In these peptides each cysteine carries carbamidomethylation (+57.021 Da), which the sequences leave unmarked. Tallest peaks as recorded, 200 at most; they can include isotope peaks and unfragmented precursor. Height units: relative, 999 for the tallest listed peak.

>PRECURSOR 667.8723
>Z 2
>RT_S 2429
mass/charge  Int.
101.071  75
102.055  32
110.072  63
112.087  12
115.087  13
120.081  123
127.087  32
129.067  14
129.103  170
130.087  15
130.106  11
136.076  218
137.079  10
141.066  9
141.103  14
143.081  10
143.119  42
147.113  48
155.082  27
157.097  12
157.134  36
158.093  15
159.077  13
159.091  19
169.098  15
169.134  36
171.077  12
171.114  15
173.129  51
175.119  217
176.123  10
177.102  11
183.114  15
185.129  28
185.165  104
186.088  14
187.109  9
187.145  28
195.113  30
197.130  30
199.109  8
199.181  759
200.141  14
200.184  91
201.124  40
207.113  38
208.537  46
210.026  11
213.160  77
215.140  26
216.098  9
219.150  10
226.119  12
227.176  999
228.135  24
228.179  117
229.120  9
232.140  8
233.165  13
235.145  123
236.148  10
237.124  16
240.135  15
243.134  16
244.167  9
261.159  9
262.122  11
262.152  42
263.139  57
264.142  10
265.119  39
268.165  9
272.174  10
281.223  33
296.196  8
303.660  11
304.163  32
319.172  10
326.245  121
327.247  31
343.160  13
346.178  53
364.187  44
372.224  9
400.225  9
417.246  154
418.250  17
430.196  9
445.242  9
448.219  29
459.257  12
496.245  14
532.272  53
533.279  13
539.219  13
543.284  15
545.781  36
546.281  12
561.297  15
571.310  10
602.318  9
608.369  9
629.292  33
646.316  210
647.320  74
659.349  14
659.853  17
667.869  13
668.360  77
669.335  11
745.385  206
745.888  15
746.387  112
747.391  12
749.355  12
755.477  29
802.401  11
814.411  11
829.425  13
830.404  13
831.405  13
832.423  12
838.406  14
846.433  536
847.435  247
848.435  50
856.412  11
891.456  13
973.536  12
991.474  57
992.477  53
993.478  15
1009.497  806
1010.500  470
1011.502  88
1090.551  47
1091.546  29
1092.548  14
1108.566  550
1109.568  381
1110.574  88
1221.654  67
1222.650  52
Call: ILVYTVNDLER - near certain, 99%
Modifications: none; Molecular formula: C60H99N15O19; Calculated monoisotopic mass: 1333.7242 Da; Error: +4.4 ppm; Backbone bonds with an ion: 10 of 10; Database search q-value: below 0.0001; Measured neutral mass: 1333.730 Da; Order not fixed by the main ion series: none
Assigned peaks:
  227.18 b_2
  1009.50 y_8
  199.18 a_2
  1108.57 y_9
  846.43 y_7
  1010.50 y_8 isotope
  1109.57 y_9 isotope
  847.44 y_7 isotope
  136.08 imm(Y)
  175.12 y_1
  646.32 y_5
  745.39 y_6
  417.25 y_3
  235.15 internal-VY-CO
  326.25 b_3
  228.18 b_2 isotope
  746.39 y_6 isotope
  185.17 internal-LV-CO
  200.18 a_2 isotope
  1011.50 y_8 2nd isotope
  1110.57 y_9 2nd isotope
  213.16 internal-LV
  647.32 y_5 isotope
  1221.65 y_10
  263.14 internal-VY
  532.27 y_4
  1222.65 y_10 isotope
  173.13 internal-TV-CO
  848.44 y_7 2nd isotope
  1090.55 y_9-H2O
  364.19 y_6-H2O²⁺
  201.12 internal-TV
  265.12 internal-YT
  545.78 y_9-H2O²⁺
  629.29 y_5-NH3
  304.16 y_2
  102.06 imm(E)
  327.25 b_3 isotope
  1091.55 y_9-H2O isotope
  215.14 internal-LE-CO
  418.25 y_3 isotope
  243.13 internal-LE
  237.12 internal-YT-CO
  183.11 internal-TV-H2O
  158.09 y_1-NH3
  496.25 y_8-H2O²⁺
  1092.55 y_9-H2O 2nd isotope
  533.28 y_4 isotope
  343.16 internal-NDL
  667.87 precursor²⁺
  747.39 y_6 2nd isotope
  112.09 imm(R-NH3)
  546.28 y_9-H2O²⁺ isotope
  264.14 internal-VY isotope
  176.12 y_1 isotope
  137.08 imm(Y) isotope
  236.15 internal-VY-CO isotope
  602.32 y_10-H2O²⁺
  229.12 internal-DL
  430.20 internal-TVND

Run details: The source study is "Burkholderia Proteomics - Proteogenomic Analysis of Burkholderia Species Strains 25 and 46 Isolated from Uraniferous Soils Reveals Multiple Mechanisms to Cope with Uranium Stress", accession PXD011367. Sampled organism(s): Burkholderia sp. H5.7(2011). Enzyme used for proteolysis: trypsin. Instrument: Q Exactive.